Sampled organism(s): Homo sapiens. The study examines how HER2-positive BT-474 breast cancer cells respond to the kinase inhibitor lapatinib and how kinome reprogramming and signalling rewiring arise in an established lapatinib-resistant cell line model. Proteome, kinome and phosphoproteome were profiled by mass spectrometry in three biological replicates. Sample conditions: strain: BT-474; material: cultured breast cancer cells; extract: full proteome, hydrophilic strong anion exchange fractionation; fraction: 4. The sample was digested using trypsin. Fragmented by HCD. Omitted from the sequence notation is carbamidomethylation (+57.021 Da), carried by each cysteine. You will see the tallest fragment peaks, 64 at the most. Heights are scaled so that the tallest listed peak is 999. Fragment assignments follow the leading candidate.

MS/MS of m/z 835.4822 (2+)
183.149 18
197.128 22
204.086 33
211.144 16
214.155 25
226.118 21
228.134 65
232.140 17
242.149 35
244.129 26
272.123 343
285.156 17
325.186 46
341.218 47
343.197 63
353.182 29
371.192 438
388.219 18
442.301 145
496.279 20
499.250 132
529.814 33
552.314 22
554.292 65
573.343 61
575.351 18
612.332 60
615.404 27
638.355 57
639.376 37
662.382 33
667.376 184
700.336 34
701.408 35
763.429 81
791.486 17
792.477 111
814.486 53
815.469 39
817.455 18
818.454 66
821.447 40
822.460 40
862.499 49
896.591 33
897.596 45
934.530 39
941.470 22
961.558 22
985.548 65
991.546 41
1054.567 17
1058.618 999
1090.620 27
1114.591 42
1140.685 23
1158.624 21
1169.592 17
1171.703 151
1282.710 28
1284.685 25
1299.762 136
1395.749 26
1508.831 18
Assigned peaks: {"1058.618": "y10+", "371.192": "b3+", "272.123": "b2+", "1171.703": "y11+", "1299.762": "y12+", "499.250": "b4+", "763.429": "y7+", "228.134": "internal VQ", "343.197": "a3+", "612.332": "b5+", "862.499": "y8+", "341.218": "internal LVQ", "991.546": "b9-NH3+", "242.149": "internal QL", "529.814": "y10++", "662.382": "y6+", "353.182": "b3-H2O+", "244.129": "a2+", "214.155": "internal QL-CO", "197.128": "internal PV", "961.558": "y9+", "183.149": "internal LP-CO", "575.351": "y5+", "211.144": "internal LP"}
Best candidate: [+43.0058]-DLVQLPVVTSSTIVR
ID confidence: high
PTMs: carbamylation on the N-terminus | Intensity explained: 63% | Protein: Protein transport protein Sec24A (SEC24A, O95486) | Residues: 416-430 | Observed mass: 1668.950 Da